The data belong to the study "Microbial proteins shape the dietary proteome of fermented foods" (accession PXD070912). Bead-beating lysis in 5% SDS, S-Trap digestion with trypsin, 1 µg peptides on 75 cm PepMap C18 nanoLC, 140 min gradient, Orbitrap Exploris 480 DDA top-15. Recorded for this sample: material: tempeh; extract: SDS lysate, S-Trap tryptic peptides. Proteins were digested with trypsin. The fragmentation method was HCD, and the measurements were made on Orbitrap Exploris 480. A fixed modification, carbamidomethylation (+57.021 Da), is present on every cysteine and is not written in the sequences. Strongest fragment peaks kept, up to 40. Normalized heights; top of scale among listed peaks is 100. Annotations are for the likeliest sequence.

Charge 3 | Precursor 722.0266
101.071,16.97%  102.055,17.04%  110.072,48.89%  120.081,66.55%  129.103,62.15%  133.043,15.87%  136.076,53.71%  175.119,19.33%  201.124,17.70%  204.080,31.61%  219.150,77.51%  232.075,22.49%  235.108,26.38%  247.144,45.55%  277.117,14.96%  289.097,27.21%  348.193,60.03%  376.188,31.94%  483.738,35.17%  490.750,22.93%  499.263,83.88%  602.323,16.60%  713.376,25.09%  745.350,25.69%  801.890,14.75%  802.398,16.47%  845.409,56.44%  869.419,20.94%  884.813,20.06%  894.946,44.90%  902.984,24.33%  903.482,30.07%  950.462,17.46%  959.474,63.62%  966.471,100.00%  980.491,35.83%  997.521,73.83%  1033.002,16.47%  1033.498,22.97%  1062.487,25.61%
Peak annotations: 101.071 = imm Q, 102.055 = imm E, 110.072 = imm H, 120.081 = imm F, 129.103 = y1-H2O, 201.124 = int(SL), 219.150 = a2, 235.108 = int(SF), 247.144 = b2, 277.117 = int(FE), 348.193 = a3, 376.188 = b3, 745.350 = y13^2, 801.890 = y14^2, 802.398 = y14^2+i, 845.409 = y15^2, 894.946 = y16^2, 950.462 = y17-H2O^2, 959.474 = y17^2, 1033.002 = y18^2, 1033.498 = y18^2+i, 1062.487 = y9
Assignment: VFEVSLADLQGDEDHSFKK
P(correct): 90%
Not ruled out: -
Share of listed intensity explained: 55%
Backbone bonds with an ion: 7 of 18
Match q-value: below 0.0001
Order taken from the database: A7-Q10, G11-K19